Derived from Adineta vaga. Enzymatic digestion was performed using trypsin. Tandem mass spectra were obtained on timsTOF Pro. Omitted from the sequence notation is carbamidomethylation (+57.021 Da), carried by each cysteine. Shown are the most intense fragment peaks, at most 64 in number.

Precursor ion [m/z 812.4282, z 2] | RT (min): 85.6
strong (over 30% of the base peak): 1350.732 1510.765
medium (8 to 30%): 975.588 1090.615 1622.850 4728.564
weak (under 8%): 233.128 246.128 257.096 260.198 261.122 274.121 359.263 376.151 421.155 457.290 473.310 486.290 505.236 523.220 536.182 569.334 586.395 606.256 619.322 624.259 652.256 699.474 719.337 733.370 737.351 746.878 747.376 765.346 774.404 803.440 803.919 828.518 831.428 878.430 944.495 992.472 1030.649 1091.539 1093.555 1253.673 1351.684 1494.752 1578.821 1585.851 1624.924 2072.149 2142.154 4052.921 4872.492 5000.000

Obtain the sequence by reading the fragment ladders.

With m/z 812.4282 and charge 2+, the precursor has a neutral mass of 1622.842 Da.

Here is the y series, read from the C-terminus and starting from water plus a proton (19.018):
y2 260.198: +241.180 = a mass that would fit K + L/I
y3 359.263: +99.065 = V
y4 473.310: +114.047 = N
y5 586.395: +113.085 = L/I
y6 699.474: +113.079 = L/I
y7 828.518: +129.044 = E
y8 975.588: +147.070 = F
y9 1090.615: +115.027 = D
y10 1253.673: +163.058 = Y
y11 1350.732: +97.059 = P
y12 1510.765: +160.033 = C(+57.02)
Difference between MH+ and the last y ion: 113.08 = L/I

Putting the steps together: LCPYDFELLNV[gap 241.180]. This is not a full sequence. L = Leu or Ile.

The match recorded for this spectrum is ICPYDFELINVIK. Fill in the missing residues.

The gap of 241.180 is IK, calculated 241.179.
Peptide mass: 1622.838 Da (calculated).

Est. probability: 0.99
Fragment ions:
m/z 260.198: y2
m/z 359.263: y3
m/z 473.310: y4
m/z 586.395: y5
m/z 699.474: y6
m/z 828.518: y7
m/z 975.588: y8
m/z 1090.615: y9
m/z 1253.673: y10
m/z 1350.732: y11
m/z 1510.765: y12
m/z 274.121: b2
m/z 746.878: y12-H2O 2+
m/z 747.376: y12-NH3 2+
m/z 246.128: a2
m/z 803.919: p-NH3 2+
m/z 233.128: int PY-CO
m/z 261.122: int PY
m/z 376.151: int PYD
m/z 421.155: int CPY
m/z 523.220: int PYDF
m/z 536.182: int CPYD
m/z 765.346: int PYDFEL